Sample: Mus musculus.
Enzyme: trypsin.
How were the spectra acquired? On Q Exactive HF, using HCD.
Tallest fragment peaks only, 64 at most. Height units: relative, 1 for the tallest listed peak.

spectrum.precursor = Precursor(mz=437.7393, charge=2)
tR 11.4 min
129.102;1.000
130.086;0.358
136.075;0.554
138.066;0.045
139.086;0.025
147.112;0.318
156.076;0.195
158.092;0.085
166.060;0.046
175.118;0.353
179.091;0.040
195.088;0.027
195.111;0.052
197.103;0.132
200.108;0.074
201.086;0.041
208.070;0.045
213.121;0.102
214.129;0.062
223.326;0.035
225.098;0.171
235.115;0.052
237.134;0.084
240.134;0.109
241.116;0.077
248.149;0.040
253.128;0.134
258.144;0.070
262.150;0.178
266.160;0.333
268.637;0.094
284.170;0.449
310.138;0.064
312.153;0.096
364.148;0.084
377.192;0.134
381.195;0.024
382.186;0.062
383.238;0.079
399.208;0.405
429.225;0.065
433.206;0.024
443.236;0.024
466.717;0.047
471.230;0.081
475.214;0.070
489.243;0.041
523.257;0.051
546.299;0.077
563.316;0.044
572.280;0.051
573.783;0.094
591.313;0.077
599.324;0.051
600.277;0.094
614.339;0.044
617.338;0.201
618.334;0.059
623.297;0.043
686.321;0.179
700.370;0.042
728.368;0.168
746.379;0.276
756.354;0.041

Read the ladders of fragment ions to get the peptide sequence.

With a charge of 2+, the precursor at m/z 437.7393 amounts to 873.464 Da as a neutral molecule.

We read the y series from the C-terminus, starting from water plus a proton (19.018):
y1 147.112: +128.094 = K
y2 284.170: +137.058 = H
y3 383.238: +99.068 = V
y4 546.299: +163.061 = Y
y5 617.338: +71.039 = A
y6 746.379: +129.041 = E
MH+ minus the last y ion: 128.09 = K

Stepping through the b ions from the N-terminus, beginning from a proton (1.007):
b2 258.144: +257.137 = a gap (could be E + K, or R + T, in either order)
b? 591.313: +333.169 = unidentified residues
b? 728.368: +137.055 = H
From the last b ion to the whole peptide (MH+, less water): 128.09 = K

matched_peptide = KEAYVHK; calculated_mass = 873.471 Da.

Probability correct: 0.99
Matched peaks: y1-H2O+ = 129.102; y1-NH3+ = 130.086; immonium Y = 136.075; y1+ = 147.112; b2-H2O+ = 240.134; b2-NH3+ = 241.116; b2+ = 258.144; y2-H2O+ = 266.160; y2+ = 284.170; b3-NH3+ = 312.153; internal-EAY = 364.148; y3+ = 383.238; precursor-NH3++ = 429.225; internal-AYVH = 471.230; b4-NH3+ = 475.214; y4+ = 546.299; a5+ = 563.316; b5+ = 591.313; y5+ = 617.338; a6+ = 700.370; b6+ = 728.368; y6+ = 746.379
Likely co-fragmented peptide: YGRPPDSHHSR (3+, m/z 436.87): y1+ = 175.118; y2+ = 262.150; b3+ = 377.192; y3+ = 399.208; y5+ = 623.297; b6+ = 686.321